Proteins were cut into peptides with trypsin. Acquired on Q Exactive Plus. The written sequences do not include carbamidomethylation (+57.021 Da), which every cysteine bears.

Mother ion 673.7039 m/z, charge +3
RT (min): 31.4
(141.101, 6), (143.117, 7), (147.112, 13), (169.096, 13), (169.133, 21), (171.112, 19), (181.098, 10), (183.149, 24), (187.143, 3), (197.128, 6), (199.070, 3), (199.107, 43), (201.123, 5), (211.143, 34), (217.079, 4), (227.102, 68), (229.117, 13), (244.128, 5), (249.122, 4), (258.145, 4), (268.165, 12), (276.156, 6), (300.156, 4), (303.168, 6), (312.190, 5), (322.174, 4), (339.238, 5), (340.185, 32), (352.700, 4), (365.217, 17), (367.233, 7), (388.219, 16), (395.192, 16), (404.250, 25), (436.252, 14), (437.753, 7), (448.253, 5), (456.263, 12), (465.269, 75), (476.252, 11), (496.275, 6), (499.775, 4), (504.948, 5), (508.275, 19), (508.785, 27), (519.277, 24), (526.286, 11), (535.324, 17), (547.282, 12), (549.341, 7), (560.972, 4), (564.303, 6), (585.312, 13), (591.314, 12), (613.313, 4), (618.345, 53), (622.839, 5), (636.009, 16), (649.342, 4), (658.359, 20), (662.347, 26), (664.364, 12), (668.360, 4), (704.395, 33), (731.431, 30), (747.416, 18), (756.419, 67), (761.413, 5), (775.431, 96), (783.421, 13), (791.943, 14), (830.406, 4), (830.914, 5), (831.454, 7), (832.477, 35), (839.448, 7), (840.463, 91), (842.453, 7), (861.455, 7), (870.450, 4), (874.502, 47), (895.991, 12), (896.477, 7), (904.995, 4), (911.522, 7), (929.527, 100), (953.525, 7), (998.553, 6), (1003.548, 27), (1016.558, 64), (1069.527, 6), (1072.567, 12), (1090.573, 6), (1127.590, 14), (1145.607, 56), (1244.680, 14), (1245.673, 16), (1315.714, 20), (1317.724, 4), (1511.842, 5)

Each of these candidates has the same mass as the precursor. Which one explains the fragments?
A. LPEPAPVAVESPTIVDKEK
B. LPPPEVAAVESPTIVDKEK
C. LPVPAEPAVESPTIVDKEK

(A)
Ion matches (b and y): 30 for A, 24 for B and 24 for C.

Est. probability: 99%
Fragment ions: 141.101 = internal-PA-CO | 143.117 = internal-VA-CO | 147.112 = y1 | 169.096 = internal-PA | 169.133 = internal-PV-CO | 171.112 = internal-VA | 181.098 = internal-PT-H2O | 183.149 = a2 | 197.128 = internal-PV | 199.107 = internal-PT | 201.123 = internal-VE-CO | 211.143 = b2 | 227.102 = internal-PE | 229.117 = internal-VE | 244.128 = internal-DK | 258.145 = y2-H2O | 268.165 = internal-APV | 276.156 = y2 | 300.156 = internal-AVE | 312.190 = a3 | 322.174 = b3-H2O | 340.185 = b3 | 365.217 = internal-PAPV | 367.233 = internal-PVAV | 395.192 = internal-PEPA | 404.250 = y3 | 436.252 = internal-PAPVA | 456.263 = y8-H2O^2+ | 465.269 = y8^2+ | 496.275 = internal-PVAVE | 499.775 = y9-H2O^2+ | 508.275 = b5 | 508.785 = y9^2+ | 519.277 = y4 | 526.286 = internal-PTIVD | 535.324 = internal-PAPVAV | 564.303 = y10-H2O^2+ | 591.314 = internal-PEPAPV | 618.345 = y5 | 622.839 = y11^2+ | 636.009 = y18^3+ | 649.342 = y12-H2O^2+ | 658.359 = y12^2+ | 704.395 = b7 | 731.431 = y6 | 747.416 = y14-H2O^2+ | 756.419 = y14^2+ | 775.431 = b8 | 783.421 = y15-NH3^2+ | 791.943 = y15^2+ | 831.454 = y16-H2O^2+ | 832.477 = y7 | 840.463 = y16^2+ | 874.502 = b9 | 895.991 = y17-H2O^2+ | 896.477 = y17-NH3^2+ | 904.995 = y17^2+ | 911.522 = y8-H2O | 929.527 = y8 | 953.525 = y18^2+ | 998.553 = y9-H2O | 1003.548 = b10 | 1016.558 = y9 | 1072.567 = b11-H2O | 1090.573 = b11 | 1127.590 = y10-H2O | 1145.607 = y10 | 1244.680 = y11 | 1245.673 = y11 isotope | 1315.714 = y12 | 1511.842 = y14